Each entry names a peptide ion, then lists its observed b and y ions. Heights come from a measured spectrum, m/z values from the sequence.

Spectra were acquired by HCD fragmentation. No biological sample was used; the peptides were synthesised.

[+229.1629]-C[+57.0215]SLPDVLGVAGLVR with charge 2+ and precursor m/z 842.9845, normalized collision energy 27
175.119: 310 "y1"
274.187: 30 "y2"
390.201: 440 "b1"
444.293: 40 "y4"
477.233: 330 "b2"
515.330: 90 "y5"
590.317: 999 "b3"
671.420: 110 "y7"
784.504: 100 "y8"
802.397: 879 "b5"
883.572: 839 "y9"
901.465: 100 "b6"
1014.549: 70 "b7"
1071.571: 50 "b8"
1095.652: 689 "y11"
1170.639: 70 "b9"
1208.736: 90 "y12"
1241.676: 40 "b10"
1295.768: 160 "y13"
1510.850: 40 "b13"

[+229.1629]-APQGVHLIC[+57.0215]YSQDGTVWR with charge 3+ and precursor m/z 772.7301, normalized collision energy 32
175.119: 100 "y1"
301.207: 90 "b1"
361.198: 30 "y2"
410.237: 999 "b6++"
460.267: 20 "y3"
466.779: 360 "b7++"
523.321: 110 "b8++"
526.319: 30 "b3"
583.340: 200 "b4"
603.337: 80 "b9++"
618.336: 250 "y5"
682.409: 549 "b5"
684.868: 10 "b10++"
728.384: 20 "b11++"
733.363: 50 "y6"
817.891: 30 "y13++"
819.467: 90 "b6"
849.927: 20 "b13++"
861.421: 50 "y7"
928.962: 10 "b15++"
932.552: 20 "b7"
948.453: 140 "y8"
1008.491: 20 "y17++"
1045.636: 20 "b8"
1071.536: 20 "b17++"
1111.517: 120 "y9"
1271.547: 260 "y10"
1384.631: 180 "y11"
1497.715: 70 "y12"

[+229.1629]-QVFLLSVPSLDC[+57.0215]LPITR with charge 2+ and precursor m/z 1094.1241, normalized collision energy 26
175.119: 70 "y1"
276.167: 30 "y2"
358.229: 300 "b1"
457.297: 380 "b2"
486.303: 170 "y4"
599.388: 20 "y5"
604.366: 300 "b3"
717.450: 440 "b4"
759.418: 430 "y6"
830.534: 559 "b5"
874.445: 60 "y7"
917.566: 340 "b6"
1016.634: 519 "b7"
1074.561: 30 "y9"
1171.614: 999 "y10"
1270.682: 150 "y11"
1357.714: 310 "y12"
1428.830: 90 "b11"
1470.798: 130 "y13"
1583.883: 70 "y14"
1701.945: 40 "b13"
1730.951: 50 "y15"
1830.019: 30 "y16"

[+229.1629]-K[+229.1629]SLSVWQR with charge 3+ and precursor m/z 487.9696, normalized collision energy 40
175.119: 809 "y1"
294.218: 100 "b1++"
303.178: 70 "y2"
337.734: 140 "b2++"
394.276: 260 "b3++"
437.792: 999 "b4++"
487.326: 400 "b5++"
489.257: 130 "y3"
580.366: 100 "b6++"
587.428: 30 "b1"
588.325: 70 "y4"
644.395: 100 "b7++"
674.460: 20 "b2"
675.357: 200 "y5"
787.544: 50 "b3"
788.441: 50 "y6"
874.576: 130 "b4"
875.473: 220 "y7"
973.645: 70 "b5"

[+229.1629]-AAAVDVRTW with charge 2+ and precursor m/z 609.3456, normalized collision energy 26
205.097: 10 "y1"
301.207: 30 "b1"
306.145: 30 "y2"
372.244: 20 "b2"
443.282: 30 "b3"
456.777: 70 "b7++"
507.301: 30 "b8++"
542.350: 20 "b4"
561.314: 939 "y4"
657.377: 999 "b5"
756.445: 20 "b6"
775.410: 10 "y6"
846.447: 10 "y7"
917.484: 40 "y8"